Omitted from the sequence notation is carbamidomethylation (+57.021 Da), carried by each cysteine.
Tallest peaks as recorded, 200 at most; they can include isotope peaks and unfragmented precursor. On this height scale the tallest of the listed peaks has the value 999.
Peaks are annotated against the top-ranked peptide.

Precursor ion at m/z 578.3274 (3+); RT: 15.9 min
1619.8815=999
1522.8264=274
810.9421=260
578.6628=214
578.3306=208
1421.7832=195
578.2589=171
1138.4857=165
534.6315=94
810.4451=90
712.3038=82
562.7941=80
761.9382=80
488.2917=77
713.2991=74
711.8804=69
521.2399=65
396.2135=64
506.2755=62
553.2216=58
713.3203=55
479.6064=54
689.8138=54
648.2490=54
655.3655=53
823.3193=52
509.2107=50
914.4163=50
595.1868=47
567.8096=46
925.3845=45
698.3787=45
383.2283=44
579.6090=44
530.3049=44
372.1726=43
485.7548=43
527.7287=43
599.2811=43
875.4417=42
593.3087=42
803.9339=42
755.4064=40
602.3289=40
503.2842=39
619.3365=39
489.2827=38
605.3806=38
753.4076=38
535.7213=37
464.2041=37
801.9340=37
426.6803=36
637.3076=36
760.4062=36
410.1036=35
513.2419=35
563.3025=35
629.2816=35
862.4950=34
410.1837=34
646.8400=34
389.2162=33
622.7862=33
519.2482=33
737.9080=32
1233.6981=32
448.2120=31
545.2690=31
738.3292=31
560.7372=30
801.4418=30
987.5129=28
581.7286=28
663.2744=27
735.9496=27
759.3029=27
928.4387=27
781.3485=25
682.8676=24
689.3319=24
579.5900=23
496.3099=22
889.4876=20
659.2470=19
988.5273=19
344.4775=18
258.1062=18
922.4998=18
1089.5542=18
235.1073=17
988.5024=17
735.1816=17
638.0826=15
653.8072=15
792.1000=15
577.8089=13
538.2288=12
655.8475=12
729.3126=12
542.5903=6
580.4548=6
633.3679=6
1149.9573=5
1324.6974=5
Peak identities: 1619.8815 [y14] | 1522.8264 [y13] | 578.6628 [precursor^3 iso1] | 578.3306 [precursor^3] | 1421.7832 [y12] | 810.4451 [y14^2] | 562.7941 [y9^2] | 383.2283 [int PTLA] | 485.7548 [y8-17^2] | 619.3365 [y10^2] | 753.4076 [y13-17^2] | 801.9340 [y14-17^2] | 389.2162 [y3] | 801.4418 [y14-18^2] | 987.5129 [y8] | 496.3099 [b5] | 633.3679 [int PTLAIH]
First choice: IPTLAIHLDRDVNQK - secure, 99%
PTMs: none; Precursor error: -1.6 ppm; Explained intensity: 39%; Cleavages seen: 7 of 14; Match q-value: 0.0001; From protein: Aspartyl aminopeptidase 4 (APE4, P38821); Position in protein: 167-181; Measured neutral mass: 1731.960 Da

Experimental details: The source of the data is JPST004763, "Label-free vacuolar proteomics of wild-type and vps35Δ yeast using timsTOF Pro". The sample material stems from Saccharomyces cerevisiae. Digestion enzyme: trypsin. What were the spectra measured on? timsTOF Pro.